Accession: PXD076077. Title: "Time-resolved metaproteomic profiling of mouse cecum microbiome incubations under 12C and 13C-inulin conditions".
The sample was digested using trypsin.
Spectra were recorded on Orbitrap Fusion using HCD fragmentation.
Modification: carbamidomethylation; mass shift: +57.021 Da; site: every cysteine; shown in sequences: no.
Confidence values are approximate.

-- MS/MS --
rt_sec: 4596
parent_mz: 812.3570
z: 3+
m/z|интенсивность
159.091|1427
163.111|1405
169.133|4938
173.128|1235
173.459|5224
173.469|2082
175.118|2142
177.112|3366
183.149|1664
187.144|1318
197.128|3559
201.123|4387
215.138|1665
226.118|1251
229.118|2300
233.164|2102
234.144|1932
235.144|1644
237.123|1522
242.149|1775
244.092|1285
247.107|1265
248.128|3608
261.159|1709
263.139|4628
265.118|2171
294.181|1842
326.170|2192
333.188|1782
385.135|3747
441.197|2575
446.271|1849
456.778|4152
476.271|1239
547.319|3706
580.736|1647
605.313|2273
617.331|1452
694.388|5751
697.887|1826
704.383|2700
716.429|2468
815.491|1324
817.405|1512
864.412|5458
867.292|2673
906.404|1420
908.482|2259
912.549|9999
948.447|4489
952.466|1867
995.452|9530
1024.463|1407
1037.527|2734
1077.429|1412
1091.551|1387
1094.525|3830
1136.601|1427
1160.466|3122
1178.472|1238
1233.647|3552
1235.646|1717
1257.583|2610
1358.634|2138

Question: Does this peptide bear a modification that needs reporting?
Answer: No, none to report.

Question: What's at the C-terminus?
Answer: K (lysine).

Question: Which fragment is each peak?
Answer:
ion	m/z
y8	995.45
y7	864.41
y9	1094.53
b11-H2O	1160.47
y6	704.38
b8	867.29
y10	1257.58
y5	605.31
internal DPL	326.17
a2	265.12
y11	1358.63
y2	234.14
b10	1077.43
y4	476.27
b11	1178.47

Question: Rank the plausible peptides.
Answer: EYGGQGCDPLTYVMCVEELSK
Estimated confidence: 99%

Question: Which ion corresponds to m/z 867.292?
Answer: The signal at m/z 867.292 is annotated b8: the first 8 residues (EYGGQGCD), charge 1+.